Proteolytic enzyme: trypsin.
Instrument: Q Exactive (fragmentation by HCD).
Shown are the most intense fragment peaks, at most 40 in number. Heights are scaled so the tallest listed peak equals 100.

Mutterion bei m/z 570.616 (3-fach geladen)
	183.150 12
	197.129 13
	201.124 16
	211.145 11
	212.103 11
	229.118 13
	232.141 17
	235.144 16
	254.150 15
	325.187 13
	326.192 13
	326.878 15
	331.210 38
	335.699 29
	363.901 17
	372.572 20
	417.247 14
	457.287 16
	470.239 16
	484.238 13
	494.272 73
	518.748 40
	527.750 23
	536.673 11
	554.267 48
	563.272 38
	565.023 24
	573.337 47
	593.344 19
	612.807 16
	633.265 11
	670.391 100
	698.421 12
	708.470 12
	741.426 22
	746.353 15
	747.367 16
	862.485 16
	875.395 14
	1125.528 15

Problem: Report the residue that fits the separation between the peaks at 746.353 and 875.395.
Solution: Difference 129.042, in line with glutamate (E) (residue mass 129.043).

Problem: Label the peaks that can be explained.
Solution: 183.150 [a2] | 211.145 [b2] | 232.141 [y2] | 331.210 [y3] | 494.272 [y4] | 593.344 [y5] | 633.265 [internal PAWYD] | 746.353 [b6] | 875.395 [b7]

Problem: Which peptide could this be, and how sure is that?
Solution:
#1 IPAWYDEAGNVYVGR, 99%

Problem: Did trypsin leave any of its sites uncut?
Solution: It has none.

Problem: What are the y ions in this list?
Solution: y2, y3, y4 and y5.

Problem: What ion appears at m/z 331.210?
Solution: The peak at m/z 331.210 belongs to y3, i.e. the last 3 residues (VGR), charge 1+.